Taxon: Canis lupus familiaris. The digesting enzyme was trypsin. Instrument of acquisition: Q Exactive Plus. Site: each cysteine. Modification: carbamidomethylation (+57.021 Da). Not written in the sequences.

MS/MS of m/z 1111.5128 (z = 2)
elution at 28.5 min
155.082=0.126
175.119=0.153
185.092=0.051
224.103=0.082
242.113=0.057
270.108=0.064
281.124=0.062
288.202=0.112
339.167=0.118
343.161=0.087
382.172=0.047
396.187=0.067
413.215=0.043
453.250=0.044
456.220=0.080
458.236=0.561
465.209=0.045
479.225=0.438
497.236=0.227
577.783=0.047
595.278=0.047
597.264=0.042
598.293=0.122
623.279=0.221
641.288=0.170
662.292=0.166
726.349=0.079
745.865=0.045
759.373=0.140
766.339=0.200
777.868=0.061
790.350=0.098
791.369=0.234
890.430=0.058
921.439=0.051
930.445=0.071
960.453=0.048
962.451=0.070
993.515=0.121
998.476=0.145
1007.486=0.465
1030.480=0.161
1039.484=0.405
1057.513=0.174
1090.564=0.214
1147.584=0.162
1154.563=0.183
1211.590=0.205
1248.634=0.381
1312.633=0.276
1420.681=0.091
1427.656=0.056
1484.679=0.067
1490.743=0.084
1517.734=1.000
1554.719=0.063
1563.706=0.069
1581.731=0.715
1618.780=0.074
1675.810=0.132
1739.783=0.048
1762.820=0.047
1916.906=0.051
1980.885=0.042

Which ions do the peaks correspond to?
175.119 is y1 +R, 458.236 is y4 +PGE, 662.292 is y6 +GM[Oxidation], 790.350 is y7 +Q, 960.453 is y9 +GL, 1057.513 is y10 +P, 1154.563 is y11 +P, 1211.590 is y12 +G, 1312.633 is y13 +T, 1427.656 is y14 +D, 1484.679 is y15 +G, 1581.731 is y16 +P, 791.369 is y16²⁺, 962.451 is y20²⁺, 1039.484 is y22²⁺ +PG, 242.113 is b3 +GSP, 396.187 is b5 +GP, 641.288 is b8 +SGT, 598.293 is y6-CH4SO, 726.349 is y7-CH4SO, 993.515 is y10-CH4SO, 1090.564 is y11-CH4SO, 1147.584 is y12-CH4SO, 1248.634 is y13-CH4SO, 1420.681 is y15-CH4SO, 1517.734 is y16-CH4SO, 759.373 is y16-CH4SO²⁺, 1618.780 is y17-CH4SO, 1675.810 is y18-CH4SO, 930.445 is y20-CH4SO²⁺, 1916.906 is y21-CH4SO, 1007.486 is y22-CH4SO²⁺, 1030.480 is y22-H2O²⁺, 224.103 is b3-H2O, 281.124 is b4-H2O, 465.209 is b6-H2O, 623.279 is b8-H2O, 155.082 is int. PG, 185.092 is int. SP, 270.108 is int. PGD, 339.167 is int. SPGP, 343.161 is int. PSGT, 497.236 is int. PGPSGT

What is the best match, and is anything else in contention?
* GSPGPSGTPGDTGPPGLQGM[Oxidation]PGER: near certain, 99%

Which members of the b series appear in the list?
b3, b5 and b8.

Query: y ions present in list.
y1, y4, y6, y7, y9, y10, y11, y12, y13, y14, y15, y16, y20 and y22.

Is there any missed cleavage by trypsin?
None were missed.